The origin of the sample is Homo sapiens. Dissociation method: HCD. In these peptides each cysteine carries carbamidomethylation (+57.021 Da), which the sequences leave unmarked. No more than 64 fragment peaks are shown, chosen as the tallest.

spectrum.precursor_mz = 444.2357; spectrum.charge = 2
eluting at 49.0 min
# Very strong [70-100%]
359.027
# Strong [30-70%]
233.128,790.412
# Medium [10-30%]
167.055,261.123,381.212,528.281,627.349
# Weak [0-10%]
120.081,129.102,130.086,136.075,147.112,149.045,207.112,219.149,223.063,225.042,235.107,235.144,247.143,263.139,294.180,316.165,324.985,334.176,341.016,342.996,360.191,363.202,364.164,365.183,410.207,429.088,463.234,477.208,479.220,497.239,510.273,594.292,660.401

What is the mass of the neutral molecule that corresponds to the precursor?
886.457 Da, found by subtracting 1.00728 from the m/z and multiplying the difference by 2.

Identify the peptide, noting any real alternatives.
PYVFSFK, 0.99

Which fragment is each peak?
immonium F	120.081
y1-H2O	129.102
y1-NH3	130.086
immonium Y	136.075
y1	147.112
internal FS-CO	207.112
internal VF-CO	219.149
a2	233.128
internal FS	235.107
internal YV-CO	235.144
internal VF	247.143
b2	261.123
internal YV	263.139
y2	294.180
internal VFS-H2O	316.165
internal VFS	334.176
b3	360.191
y3-H2O	363.202
y3	381.212
internal YVF	410.207
internal YVFS	497.239
y4-H2O	510.273
y4	528.281
b5	594.292
y5	627.349
y6	790.412